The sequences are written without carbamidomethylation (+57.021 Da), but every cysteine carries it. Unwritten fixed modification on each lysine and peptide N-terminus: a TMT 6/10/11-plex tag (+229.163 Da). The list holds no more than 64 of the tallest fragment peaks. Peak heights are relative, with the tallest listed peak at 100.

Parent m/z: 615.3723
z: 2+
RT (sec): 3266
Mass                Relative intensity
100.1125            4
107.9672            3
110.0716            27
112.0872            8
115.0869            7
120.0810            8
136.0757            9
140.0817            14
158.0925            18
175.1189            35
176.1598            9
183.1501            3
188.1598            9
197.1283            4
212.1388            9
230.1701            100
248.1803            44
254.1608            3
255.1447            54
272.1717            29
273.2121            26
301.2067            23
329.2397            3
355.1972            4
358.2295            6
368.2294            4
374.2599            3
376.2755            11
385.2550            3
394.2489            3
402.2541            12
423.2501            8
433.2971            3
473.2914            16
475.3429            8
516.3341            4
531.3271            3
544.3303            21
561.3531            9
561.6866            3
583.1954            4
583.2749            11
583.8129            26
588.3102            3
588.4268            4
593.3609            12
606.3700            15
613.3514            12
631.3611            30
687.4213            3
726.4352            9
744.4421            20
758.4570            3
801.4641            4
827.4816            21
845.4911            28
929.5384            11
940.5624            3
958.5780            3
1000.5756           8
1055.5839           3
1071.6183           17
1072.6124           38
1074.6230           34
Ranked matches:
1) ATAASLTIPR - secure
Formula: C51[13C]4H97N14[15N]O16
Mass error: -3.4 ppm
Matched intensity: 57%
Protein match: Tapasin (Tapbp, Q9R233)
Marked peaks: 112.09 = imm(R-NH3); 158.09 = y1-NH3+; 175.12 = y1+; 230.17 = cleaved tag; 254.16 = y2-H2O+; 255.14 = y2-NH3+; 272.17 = y2+; 273.21 = a1+; 301.21 = b1+; 368.23 = y3-NH3+; 374.26 = a2+; 385.26 = y3+; 402.25 = b2+; 473.29 = b3+; 516.33 = a4+; 544.33 = b4+; 606.37 = prec-H2O++; 613.35 = b5-H2O+; 631.36 = b5+; 726.44 = b6-H2O+; 744.44 = b6+; 827.48 = b7-H2O+; 845.49 = b7+; 929.54 = y9+; 940.56 = b8-H2O+; 958.58 = b8+

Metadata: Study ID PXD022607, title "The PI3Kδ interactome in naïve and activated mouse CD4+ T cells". This sample is of Mus musculus origin. Experimental condition: material: CD4+ T cell blasts; extract: streptavidin affinity purification; mixed: p110δ-AviTag vs control pull-down, unstimulated vs TCR-stimulated. Peptides were produced with trypsin as the protease. The spectra come from Q Exactive Plus, and fragmentation was by HCD.